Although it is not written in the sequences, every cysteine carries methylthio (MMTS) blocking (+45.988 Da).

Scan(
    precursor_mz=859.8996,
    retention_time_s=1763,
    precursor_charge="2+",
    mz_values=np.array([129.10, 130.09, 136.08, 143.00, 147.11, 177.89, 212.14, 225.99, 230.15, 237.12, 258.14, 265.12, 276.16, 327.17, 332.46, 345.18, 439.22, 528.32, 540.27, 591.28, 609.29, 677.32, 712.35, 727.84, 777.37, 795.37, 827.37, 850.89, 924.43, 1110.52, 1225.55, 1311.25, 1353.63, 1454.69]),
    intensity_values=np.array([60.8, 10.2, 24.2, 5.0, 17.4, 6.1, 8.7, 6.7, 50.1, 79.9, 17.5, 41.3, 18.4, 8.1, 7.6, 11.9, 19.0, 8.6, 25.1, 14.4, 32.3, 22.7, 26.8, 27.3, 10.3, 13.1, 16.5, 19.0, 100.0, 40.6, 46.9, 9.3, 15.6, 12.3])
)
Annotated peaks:
- y1-H2O, 129.10
- y1-NH3, 130.09
- imm. Y, 136.08
- y1, 147.11
- int(TK-H2O), 212.14
- int(TK), 230.15
- a2, 237.12
- y2-H2O, 258.14
- b2, 265.12
- y2, 276.16
- int(TKD-H2O), 327.17
- int(TKD), 345.18
- y3, 439.22
- y4, 540.27
- b5-H2O, 591.28
- b5, 609.29
- y11++, 677.32
- y6, 712.35
- y12++, 727.84
- b6-H2O, 777.37
- b6, 795.37
- y7, 827.37
- parent-H2O++, 850.89
- y8, 924.43
- y9, 1110.52
- y10, 1225.55
- y11, 1353.63
- y12, 1454.69
Call: TYTKDWPDTATYEK
Confidence: 99%
Calculated monoisotopic mass: 1717.7835 Da; Error: +0.6 ppm; Explained intensity: 95%; Backbone bonds with an ion: 11 of 13; Protein match: Flightin-like (LOC113472242, A0A3Q0JH59); Location: 79-92; Precursor neutral mass: 1717.785 Da

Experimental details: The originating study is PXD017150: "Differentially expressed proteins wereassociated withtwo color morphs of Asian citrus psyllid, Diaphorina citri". The sample was obtained from Diaphorina citri. For digestion, trypsin was used. Instrument: Q Exactive.